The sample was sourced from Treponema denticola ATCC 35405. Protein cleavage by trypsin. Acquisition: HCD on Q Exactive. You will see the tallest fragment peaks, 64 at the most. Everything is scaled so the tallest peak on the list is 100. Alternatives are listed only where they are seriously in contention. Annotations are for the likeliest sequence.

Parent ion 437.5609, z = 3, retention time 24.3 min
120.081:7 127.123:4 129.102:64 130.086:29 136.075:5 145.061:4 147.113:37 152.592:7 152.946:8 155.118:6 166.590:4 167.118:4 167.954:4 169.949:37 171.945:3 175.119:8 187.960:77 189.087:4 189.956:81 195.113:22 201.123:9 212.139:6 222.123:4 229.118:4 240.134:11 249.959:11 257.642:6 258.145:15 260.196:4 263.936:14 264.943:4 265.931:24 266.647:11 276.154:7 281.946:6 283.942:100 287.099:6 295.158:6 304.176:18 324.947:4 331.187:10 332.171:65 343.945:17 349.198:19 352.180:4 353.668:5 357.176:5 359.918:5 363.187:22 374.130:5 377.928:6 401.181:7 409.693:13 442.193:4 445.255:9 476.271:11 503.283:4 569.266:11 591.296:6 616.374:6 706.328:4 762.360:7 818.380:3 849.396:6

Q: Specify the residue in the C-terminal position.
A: Lysine [K].

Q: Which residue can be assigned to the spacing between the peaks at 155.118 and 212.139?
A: It works out to 57.021, which fits glycine (G) (residue mass 57.021).

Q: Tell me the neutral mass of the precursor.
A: 1309.661 Da [(m/z − 1.00728) × 3].

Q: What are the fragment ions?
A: 147.113 y1 | 276.154 y2 | 363.187 y3 | 476.271 y4 | 591.296 y5 | 762.360 y7 | 849.396 y8 | 155.118 b1 | 212.139 b2 | 349.198 b3 | 129.102 y1-H2O | 130.086 y1-NH3 | 258.145 y2-H2O | 195.113 b2-NH3 | 331.187 b3-H2O | 332.171 b3-NH3 | 166.590 b3-NH3++ | 445.255 b4-NH3 | 266.647 b5-NH3++ | 295.158 b6-NH3++ | 352.180 b7-NH3++ | 818.380 b8-NH3 | 409.693 b8-NH3++ | 127.123 a1 | 287.099 internal GND | 374.130 internal SGND

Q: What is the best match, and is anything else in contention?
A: [Delta:H(2)C(2)]-KGHISGNDLSEK - highly likely, 90%